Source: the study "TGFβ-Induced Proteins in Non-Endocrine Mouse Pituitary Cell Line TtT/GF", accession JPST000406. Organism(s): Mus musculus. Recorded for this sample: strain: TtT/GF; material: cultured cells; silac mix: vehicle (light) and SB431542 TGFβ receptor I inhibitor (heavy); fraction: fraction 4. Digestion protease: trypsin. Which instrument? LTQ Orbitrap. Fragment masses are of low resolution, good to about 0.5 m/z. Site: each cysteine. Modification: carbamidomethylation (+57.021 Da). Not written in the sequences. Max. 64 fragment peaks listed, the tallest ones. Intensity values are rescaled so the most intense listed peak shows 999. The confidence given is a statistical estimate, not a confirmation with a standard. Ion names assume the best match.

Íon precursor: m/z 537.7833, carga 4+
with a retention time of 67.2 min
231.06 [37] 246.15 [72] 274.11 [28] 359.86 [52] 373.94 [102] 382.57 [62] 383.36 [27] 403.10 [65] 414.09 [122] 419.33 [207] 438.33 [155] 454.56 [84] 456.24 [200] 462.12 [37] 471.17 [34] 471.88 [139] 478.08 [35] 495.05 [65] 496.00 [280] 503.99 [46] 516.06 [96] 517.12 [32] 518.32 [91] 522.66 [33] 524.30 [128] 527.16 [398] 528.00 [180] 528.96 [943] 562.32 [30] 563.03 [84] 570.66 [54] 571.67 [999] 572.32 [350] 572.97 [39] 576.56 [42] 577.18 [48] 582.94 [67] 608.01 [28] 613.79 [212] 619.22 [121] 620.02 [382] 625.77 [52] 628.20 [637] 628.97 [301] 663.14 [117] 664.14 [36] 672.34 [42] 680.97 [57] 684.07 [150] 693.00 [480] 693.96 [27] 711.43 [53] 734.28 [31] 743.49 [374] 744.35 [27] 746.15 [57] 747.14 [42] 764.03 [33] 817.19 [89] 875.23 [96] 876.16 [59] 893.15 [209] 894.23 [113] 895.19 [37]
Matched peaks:
414.09	y6^2
471.88	y7^2 +D
571.67	y9^2 +AE
628.20	y10^2 +L
419.33	y10^3
743.49	y12^2 +TE
496.00	y12^3
817.19	y13^2 +F
403.10	b3 +CLE
516.06	b4 +L
663.14	b5 +F
764.03	b6 +T
893.15	b7 +E
619.22	y10-H2O^2
746.15	b6-H2O
875.23	b7-H2O
693.00	y11^2 or y5
517.12	b4 13C
664.14	b5 13C
876.16	b7-H2O 13C
894.23	b7 13C
First choice: CLELFTELAEDK[Label:13C(6)]ENYK[Label:13C(6)]K[Label:13C(6)]
Conf.: confident
Precursor error: +4.0 ppm; Matched intensity: 47%; Cleavages seen: 8 of 16; From protein: Heat shock protein HSP 90-alpha (Hsp90aa1, P07901); Taxon: Mus musculus; Order taken from the database: C1-E3, A9-E10, K12-K17